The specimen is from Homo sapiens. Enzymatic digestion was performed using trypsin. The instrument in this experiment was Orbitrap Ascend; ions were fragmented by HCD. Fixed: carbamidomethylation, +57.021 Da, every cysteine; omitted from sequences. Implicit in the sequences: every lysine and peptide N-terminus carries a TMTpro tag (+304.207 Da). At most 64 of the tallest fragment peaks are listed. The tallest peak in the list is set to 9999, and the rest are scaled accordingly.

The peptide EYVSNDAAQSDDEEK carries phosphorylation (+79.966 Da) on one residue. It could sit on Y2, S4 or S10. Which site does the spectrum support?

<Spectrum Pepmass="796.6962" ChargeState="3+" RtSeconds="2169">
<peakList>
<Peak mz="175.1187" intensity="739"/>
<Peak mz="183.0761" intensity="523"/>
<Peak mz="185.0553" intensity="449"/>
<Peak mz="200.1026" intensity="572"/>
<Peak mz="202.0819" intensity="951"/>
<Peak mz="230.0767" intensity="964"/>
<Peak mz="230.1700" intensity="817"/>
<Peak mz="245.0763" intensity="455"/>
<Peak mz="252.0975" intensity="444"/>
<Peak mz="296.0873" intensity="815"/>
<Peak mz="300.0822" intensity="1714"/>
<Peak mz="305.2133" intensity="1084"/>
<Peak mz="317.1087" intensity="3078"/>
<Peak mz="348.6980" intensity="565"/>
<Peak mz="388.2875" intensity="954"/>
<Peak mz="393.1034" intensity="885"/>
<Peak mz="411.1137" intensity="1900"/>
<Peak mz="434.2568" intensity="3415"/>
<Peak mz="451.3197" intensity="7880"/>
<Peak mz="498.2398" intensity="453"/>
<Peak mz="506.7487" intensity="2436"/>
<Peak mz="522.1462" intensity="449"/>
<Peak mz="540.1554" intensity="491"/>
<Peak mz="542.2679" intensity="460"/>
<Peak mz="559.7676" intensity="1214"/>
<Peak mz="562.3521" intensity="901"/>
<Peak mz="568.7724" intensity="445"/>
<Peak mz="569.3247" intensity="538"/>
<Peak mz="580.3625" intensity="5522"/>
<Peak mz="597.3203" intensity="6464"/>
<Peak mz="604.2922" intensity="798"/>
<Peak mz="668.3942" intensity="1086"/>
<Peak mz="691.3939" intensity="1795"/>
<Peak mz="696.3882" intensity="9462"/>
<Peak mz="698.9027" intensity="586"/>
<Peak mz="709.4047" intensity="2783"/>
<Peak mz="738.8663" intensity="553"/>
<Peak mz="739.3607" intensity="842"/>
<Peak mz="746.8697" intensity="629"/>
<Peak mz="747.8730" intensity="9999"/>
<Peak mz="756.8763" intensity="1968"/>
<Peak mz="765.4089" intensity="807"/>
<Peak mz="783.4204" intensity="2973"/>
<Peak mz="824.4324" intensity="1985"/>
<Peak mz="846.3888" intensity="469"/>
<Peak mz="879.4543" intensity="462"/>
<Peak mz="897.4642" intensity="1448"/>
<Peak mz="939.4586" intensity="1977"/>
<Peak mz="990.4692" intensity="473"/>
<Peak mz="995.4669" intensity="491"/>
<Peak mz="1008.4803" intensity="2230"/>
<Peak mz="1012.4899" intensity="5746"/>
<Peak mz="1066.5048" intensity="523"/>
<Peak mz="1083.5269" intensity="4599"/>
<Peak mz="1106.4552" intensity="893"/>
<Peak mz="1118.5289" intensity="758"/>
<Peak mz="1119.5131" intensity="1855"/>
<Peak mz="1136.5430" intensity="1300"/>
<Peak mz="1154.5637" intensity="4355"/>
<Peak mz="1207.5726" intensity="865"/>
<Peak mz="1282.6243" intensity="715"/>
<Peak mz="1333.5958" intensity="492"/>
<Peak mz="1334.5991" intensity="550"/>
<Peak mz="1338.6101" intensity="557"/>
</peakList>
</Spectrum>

A fit to b4 at 783.4204, b6 at 1012.4899 and b7 at 1083.5269 is obtained with S10 and not with S4. b2 at 597.3203, b3 at 696.3882 and b6 at 1012.4899 will fit S10 but will not fit Y2. The answer is S10, corresponding to EYVSNDAAQS(ph)DDEEK.

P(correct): 99%
Peaks accounted for: 451.32 -> y1; 580.36 -> y2; 709.40 -> y3; 824.43 -> y4; 939.46 -> y5; 1106.46 -> y6; 434.26 -> b1; 597.32 -> b2; 696.39 -> b3; 783.42 -> b4; 897.46 -> b5; 1012.49 -> b6; 1083.53 -> b7; 1154.56 -> b8; 1282.62 -> b9; 562.35 -> y2-18; 691.39 -> y3-18; 1008.48 -> y6-98; 568.77 -> y7-98^2+; 1207.57 -> y8-98; 604.29 -> y8-98^2+; 765.41 -> b4-18; 879.45 -> b5-18; 995.47 -> b6-17; 1066.50 -> b7-17; 569.32 -> a2; 668.39 -> a3; 200.10 -> int. AQ; 202.08 -> int. SN; 230.08 -> int. ND; 245.08 -> int. DE; 317.11 -> int. SND; 305.21 -> cleaved tag